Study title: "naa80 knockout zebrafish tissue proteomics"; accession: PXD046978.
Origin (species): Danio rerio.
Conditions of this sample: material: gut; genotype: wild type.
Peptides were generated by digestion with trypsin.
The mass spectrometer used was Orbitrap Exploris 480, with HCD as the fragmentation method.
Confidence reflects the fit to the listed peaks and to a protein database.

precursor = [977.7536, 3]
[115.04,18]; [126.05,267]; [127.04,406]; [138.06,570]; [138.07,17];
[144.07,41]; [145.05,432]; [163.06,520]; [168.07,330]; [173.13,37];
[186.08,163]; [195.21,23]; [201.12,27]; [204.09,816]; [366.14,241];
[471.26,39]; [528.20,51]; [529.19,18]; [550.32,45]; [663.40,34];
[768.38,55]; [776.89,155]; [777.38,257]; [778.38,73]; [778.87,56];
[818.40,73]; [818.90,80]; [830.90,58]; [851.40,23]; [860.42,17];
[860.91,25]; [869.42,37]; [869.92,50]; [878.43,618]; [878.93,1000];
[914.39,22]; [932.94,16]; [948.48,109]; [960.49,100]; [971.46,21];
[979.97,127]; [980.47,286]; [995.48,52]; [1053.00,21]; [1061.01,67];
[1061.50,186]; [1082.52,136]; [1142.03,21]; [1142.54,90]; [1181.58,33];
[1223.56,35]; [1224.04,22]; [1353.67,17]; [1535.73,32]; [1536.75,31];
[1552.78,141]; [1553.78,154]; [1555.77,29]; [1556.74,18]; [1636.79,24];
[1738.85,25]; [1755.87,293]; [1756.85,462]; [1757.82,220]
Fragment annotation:
* 550.32 = y5
* 663.40 = y6 +I
* 995.48 = y9 +GC(+57.02)D
* 1082.52 = y10 +S
* 1181.58 = y11 +V
* 201.12 = b2 +SL
* 471.26 = b5 +GNV
* 173.13 = a2
* 138.06 = HexNAc fragment oxonium
* 144.07 = HexNAc fragment oxonium
* 168.07 = HexNAc-2H2O oxonium
* 186.08 = HexNAc-H2O oxonium
* 204.09 = HexNAc oxonium
* 366.14 = HexHexNAc oxonium
* 528.20 = Hex2HexNAc oxonium
* 776.89 = Y0²⁺
* 878.43 = Y1²⁺
* 979.97 = Y2²⁺
* 1061.01 = Y3²⁺
* 1142.03 = Y4²⁺
* 1552.78 = Y0
* 1755.87 = Y1
* 777.38 = Y0²⁺ iso1
* 878.93 = Y1²⁺ iso1
* 980.47 = Y2²⁺ iso1
* 1553.78 = Y0 iso1
Candidates, best first:
1. SLGN(+1378.48)VSGC(+57.02)DISSTKK (confidence 90%)
Elemental formula: C114H195N21O65S | Mass error: +2.4 ppm | Precursor neutral mass: 2930.239 Da | Order taken from the database: S1-L2, G3-N4, G7-D9, S11-K15